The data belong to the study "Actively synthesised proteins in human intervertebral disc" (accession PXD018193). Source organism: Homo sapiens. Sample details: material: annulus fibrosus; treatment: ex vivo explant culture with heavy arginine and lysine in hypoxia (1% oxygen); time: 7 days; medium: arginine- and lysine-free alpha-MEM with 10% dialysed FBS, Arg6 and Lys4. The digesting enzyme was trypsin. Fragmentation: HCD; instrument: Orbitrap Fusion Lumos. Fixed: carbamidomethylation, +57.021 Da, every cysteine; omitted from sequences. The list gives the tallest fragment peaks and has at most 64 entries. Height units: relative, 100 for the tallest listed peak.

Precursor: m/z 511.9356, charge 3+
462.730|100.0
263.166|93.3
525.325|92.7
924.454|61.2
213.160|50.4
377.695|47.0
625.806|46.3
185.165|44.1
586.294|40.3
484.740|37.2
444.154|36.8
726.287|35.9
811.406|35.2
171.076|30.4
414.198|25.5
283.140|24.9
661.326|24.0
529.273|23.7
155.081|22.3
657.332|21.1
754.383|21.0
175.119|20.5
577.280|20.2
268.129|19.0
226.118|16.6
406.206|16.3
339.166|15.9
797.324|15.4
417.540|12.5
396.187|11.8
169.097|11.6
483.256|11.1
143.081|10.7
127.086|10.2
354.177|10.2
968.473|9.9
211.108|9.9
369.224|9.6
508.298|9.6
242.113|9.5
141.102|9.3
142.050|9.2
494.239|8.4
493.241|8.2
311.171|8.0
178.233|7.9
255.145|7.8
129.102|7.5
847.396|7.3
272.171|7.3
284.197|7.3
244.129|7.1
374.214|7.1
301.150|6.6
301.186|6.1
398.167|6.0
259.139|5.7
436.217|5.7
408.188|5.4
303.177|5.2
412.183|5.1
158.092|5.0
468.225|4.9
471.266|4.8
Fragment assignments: {"y1-NH3": 158.092, "y1": 175.119, "a2": 185.165, "b2": 213.160, "APG internal": 226.118, "y2-NH3": 255.145, "y4++": 263.166, "y2": 272.171, "PGQ internal": 283.140, "b3": 284.197, "APGQ internal": 354.177, "y11+++": 417.540, "y7++": 436.217, "PACD internal": 444.154, "y8++": 484.740, "y4-NH3": 508.298, "y4": 525.325, "y10++": 577.280, "y11++": 625.806, "y12++": 661.326, "y8": 968.473}
Suggested sequence: VLAPGQPACDPRPR
Est. probability: 99%
Theoretical neutral mass: 1532.7882 Da; Mass error: -2.1 ppm; Share of listed intensity explained: 44%; Source protein: Cartilage intermediate layer protein 2 (CILP2, Q8IUL8); Organism: Homo sapiens; Observed mass: 1532.785 Da; Specificity: one end was not made by the enzyme